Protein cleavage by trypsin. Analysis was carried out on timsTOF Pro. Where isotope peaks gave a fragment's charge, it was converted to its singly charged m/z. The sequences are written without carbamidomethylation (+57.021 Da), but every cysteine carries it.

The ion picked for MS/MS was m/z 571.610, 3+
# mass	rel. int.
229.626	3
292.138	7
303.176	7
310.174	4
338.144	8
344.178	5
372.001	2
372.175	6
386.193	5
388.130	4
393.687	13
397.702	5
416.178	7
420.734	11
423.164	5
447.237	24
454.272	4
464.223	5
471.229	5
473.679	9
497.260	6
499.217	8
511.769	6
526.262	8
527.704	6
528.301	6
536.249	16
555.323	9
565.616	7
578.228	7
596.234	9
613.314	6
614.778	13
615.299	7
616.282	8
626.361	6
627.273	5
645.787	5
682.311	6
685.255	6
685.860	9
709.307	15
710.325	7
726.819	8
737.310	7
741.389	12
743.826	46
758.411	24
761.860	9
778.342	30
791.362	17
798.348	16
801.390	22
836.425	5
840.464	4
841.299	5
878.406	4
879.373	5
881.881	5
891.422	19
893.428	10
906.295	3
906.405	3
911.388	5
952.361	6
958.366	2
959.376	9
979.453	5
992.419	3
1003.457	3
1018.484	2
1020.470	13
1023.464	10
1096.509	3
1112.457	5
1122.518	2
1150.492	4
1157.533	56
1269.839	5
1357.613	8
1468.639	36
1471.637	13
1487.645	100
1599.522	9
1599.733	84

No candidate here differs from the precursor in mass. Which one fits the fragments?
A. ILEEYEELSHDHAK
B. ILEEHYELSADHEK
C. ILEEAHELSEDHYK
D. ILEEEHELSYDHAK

Option C: ILEEAHELSEDHYK.

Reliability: 99%
Fragment ions:
| m/z | ion |
|---|---|
| 310.174 | y2 |
| 447.237 | y3 |
| 778.342 | y6 |
| 891.422 | y7 |
| 1020.470 | y8 |
| 1157.533 | y9 |
| 614.778 | y10++ |
| 1357.613 | y11 |
| 743.826 | y12++ |
| 1599.733 | y13 |
| 511.769 | b9++ |
| 1468.639 | y12-H2O |
| 791.362 | y13-H2O++ |
| 565.616 | parent-H2O+++ |